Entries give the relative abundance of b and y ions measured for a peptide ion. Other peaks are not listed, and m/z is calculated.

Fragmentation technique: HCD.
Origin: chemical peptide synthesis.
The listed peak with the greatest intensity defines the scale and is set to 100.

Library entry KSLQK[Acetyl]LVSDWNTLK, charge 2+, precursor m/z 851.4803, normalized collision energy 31
147.1128 37 y1
260.1969 47 y2
329.2183 12 b3
361.2445 28 y3
475.2875 23 y4
627.3824 40 b5
661.3668 82 y5
721.8856 41 b12++
740.4665 57 b6
776.3937 25 y6
839.5349 72 b7
863.4258 100 y7
926.5670 10 b8
962.4942 86 y8
1041.5939 69 b9
1075.5782 90 y9
1227.6732 37 b10
1245.6837 57 y10
1341.7162 11 b11
1373.7423 14 y11
1442.7638 11 b12
1486.8264 9 y12
1573.8584 42 y13

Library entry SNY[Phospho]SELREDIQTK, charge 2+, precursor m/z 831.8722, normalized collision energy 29
147.1128 21 y1
202.0822 9 b2
248.1605 63 y2
376.2191 22 y3
445.1119 17 b3
489.3031 54 y4
532.1439 3 b4
587.7242 13 b9++
604.3301 9 y5
609.8199 3 y10++
644.2663 10 b10++
708.2956 16 b11++
731.3347 10 y11++
733.3727 4 y6
758.8194 14 b12++
788.3561 3 y12++
889.4738 8 y7
930.3717 10 b7
1002.5579 13 y8
1059.4143 11 b8
1174.4413 100 b9
1218.6324 9 y10
1287.5253 49 b10
1415.5839 62 b11
1516.6316 4 b12

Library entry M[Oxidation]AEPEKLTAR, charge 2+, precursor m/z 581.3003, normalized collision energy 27
175.1190 8 y1
219.0798 40 b2
246.1561 2 y2
347.2037 6 y3
348.1224 45 b3
407.7427 17 y7++
460.2878 7 y4
472.2640 10 y8++
507.7826 3 y9++
574.2177 1 b5
588.3828 7 y5
717.4254 2 y6
814.4781 100 y7
943.5208 15 y8
987.4816 2 b9
1014.5579 4 y9

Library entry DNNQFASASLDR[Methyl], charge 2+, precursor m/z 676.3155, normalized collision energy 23
230.0771 21 b2
304.1616 5 y2
344.1201 6 b3
417.2456 11 y3
472.1786 35 b4
504.2776 28 y4
561.7805 15 y10++
575.3148 26 y5
619.2471 21 b5
662.3468 69 y6
690.2842 12 b6
733.3839 100 y7
777.3162 5 b7
880.4523 87 y8
1008.5109 23 y9

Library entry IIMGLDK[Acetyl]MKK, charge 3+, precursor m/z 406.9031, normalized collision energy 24
147.1128 6 y1
227.1754 11 b2
275.2078 2 y2
402.7360 5 y6++
407.2306 3 b7++
431.2468 22 y7++
496.7670 100 y8++
553.3090 24 y9++
576.3538 4 y4
691.3807 10 y5
804.4648 5 y6
861.4863 27 y7
992.5267 4 y8

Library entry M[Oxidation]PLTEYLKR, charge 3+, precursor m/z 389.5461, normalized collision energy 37
152.1106 2 y2++
175.1190 100 y1
208.6526 6 y3++
245.0954 4 b2
290.1843 14 y4++
303.2139 92 y2
354.7056 5 y5++
358.1795 2 b3
405.2294 15 y6++
416.2980 80 y3
461.7715 3 y7++
579.3613 68 y4
708.4039 27 y5
809.4516 43 y6
922.5356 14 y7

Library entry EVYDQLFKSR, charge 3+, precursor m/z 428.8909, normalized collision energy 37
175.1190 21 y1
262.1510 30 y2
269.1608 7 y4++
325.7029 7 y5++
389.7321 5 y6++
390.2459 41 y3
447.2456 20 y7++
528.7773 5 y8++
537.3143 100 y4
650.3984 70 y5
778.4570 25 y6
893.4839 27 y7